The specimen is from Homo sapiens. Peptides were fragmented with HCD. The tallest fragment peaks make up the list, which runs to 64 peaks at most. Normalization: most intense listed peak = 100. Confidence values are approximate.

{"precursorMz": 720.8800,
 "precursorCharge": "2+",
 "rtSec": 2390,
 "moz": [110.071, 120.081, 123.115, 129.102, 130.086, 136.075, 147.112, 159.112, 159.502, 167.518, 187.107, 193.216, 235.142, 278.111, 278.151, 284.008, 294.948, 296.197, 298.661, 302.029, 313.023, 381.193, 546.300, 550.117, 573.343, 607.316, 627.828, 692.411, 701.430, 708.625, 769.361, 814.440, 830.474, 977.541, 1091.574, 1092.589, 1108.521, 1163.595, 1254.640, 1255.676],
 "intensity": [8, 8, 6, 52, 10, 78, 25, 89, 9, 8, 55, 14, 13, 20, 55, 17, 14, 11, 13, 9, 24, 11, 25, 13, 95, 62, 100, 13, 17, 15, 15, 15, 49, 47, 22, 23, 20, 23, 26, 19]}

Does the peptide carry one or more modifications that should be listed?
Negative.

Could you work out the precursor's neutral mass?
1439.745 Da, which is the difference m/z − 1.00728 multiplied by 2.

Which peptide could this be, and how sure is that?
SVYNFEKPVVMK (prob. 99%)

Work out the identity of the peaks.
- 120.081: imm(F)
- 129.102: y1-H2O
- 130.086: y1-NH3
- 136.075: imm(Y)
- 147.112: y1
- 159.112: a2
- 187.107: b2
- 278.111: YN internal
- 278.151: y2
- 296.197: PVV internal
- 546.300: y9++
- 573.343: y5
- 627.828: y10++
- 701.430: y6
- 830.474: y7
- 977.541: y8
- 1091.574: y9
- 1163.595: b10
- 1254.640: y10